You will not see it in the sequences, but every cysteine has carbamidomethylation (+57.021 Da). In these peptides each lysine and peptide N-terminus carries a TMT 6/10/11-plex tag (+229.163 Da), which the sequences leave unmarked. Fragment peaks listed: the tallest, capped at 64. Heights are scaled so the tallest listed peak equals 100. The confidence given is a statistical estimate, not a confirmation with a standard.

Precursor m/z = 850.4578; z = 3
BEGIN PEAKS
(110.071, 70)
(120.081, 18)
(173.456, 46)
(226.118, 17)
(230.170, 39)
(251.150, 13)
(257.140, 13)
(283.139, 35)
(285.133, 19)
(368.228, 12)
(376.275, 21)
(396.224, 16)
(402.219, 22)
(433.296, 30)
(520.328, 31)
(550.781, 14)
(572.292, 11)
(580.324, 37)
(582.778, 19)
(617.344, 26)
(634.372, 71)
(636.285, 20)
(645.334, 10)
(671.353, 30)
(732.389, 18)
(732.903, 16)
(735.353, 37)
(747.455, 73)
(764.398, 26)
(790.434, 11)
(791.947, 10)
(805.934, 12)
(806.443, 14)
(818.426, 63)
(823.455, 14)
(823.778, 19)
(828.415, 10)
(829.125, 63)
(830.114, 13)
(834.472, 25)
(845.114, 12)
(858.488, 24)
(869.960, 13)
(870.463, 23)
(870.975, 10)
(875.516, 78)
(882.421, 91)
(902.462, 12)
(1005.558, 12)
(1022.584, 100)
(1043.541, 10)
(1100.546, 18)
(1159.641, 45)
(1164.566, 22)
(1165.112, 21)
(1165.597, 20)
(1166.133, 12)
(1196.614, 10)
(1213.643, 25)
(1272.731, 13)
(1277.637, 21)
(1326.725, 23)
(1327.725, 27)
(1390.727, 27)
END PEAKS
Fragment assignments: y1 +K at 376.275, y2 +G at 433.296, y3 +S at 520.328, y4 +N at 634.372, y5 +L at 747.455, y6 +Q at 875.516, y7 +F at 1022.584, y8 +H at 1159.641, y8^2+ at 580.324, y9 +L at 1272.731, y13^2+ at 834.472, b2 +GD at 402.219, b4 +SM(ox) at 636.285, b5 +V at 735.353, b6 +F at 882.421, b9 +PQG at 1164.566, b10 +L at 1277.637, b11 +L at 1390.727, b12^2+ +H at 764.398, y4-17 at 617.344, y6-17 at 858.488, y7-17 at 1005.558, b5-64 at 671.353, b6-64 at 818.426, b8-64 at 1043.541, b10-64 at 1213.643, b11-64 at 1326.725, p-64^3+ at 829.125, PQ internal at 226.118, LH internal at 251.150, HF-28 internal at 257.140, PQG internal at 283.139, HF internal at 285.133, PQGL internal at 396.224, imm. H at 110.071, imm. F at 120.081, intact tag at 230.170, b11-64 isotope at 1327.725
Assignment: GDSM(ox)VFPQGLLHFQLNSGK
Est. probability: 99%
Chemical formula: C109[13C]8H183N27[15N]2O32S
Error: +0.1 ppm
Share of listed intensity explained: 77%
Cleavages seen: 14 of 18
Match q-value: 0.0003
Observed mass: 2548.352 Da
Residues the ladder does not order: G1-D2, S3-M4, P7-G9

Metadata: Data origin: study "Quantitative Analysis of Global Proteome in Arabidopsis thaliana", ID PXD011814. Sample origin: Arabidopsis thaliana. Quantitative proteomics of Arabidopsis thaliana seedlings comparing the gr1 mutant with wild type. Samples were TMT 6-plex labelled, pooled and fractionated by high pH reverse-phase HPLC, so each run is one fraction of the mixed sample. Sample details: material: seedling. Protein cleavage by trypsin. Instrument = Q Exactive; fragmentation = HCD.